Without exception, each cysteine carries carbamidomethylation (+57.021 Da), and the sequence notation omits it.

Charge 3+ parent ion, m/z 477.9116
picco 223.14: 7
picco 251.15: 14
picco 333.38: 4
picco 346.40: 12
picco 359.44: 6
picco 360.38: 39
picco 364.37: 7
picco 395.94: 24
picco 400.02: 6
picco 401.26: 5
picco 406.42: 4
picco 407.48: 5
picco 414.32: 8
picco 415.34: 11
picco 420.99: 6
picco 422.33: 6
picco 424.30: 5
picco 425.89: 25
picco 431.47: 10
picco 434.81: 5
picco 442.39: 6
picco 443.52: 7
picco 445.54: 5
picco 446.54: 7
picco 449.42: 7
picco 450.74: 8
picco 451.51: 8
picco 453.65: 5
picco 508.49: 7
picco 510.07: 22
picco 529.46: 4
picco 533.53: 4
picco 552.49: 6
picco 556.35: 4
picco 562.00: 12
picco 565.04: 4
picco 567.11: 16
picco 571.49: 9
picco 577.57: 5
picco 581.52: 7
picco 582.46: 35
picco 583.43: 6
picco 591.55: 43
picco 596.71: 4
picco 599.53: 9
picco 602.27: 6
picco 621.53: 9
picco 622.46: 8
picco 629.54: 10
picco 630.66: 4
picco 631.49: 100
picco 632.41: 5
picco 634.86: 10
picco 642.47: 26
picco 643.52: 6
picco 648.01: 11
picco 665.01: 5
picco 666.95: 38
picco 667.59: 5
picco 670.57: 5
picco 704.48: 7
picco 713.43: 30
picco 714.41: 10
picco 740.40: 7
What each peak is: 251.15 is b2 | 360.38 is b6²⁺ | 395.94 is b7²⁺ | 414.32 is b3 | 424.30 is y4 | 425.89 is y8²⁺ | 431.47 is b8²⁺ | 510.07 is y10²⁺ | 562.00 is b11²⁺ | 571.49 is y5 | 582.46 is b5 | 583.43 is b5+i | 591.55 is y11²⁺ | 642.47 is y6 | 648.01 is y12²⁺ | 713.43 is y7 | 714.41 is y7+i
Suggested sequence: HLYPAHAAFGGYK (confidence 0.99)
Elemental formula: C69H94N18O16 | Calculated mass: 1430.7095 Da | Matched intensity: 43% | Bonds covered: 9 of 12 | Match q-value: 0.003 | Measured neutral mass: 1430.713 Da

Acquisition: Protease for the digest: trypsin. Fragment tolerance: 0.5 m/z.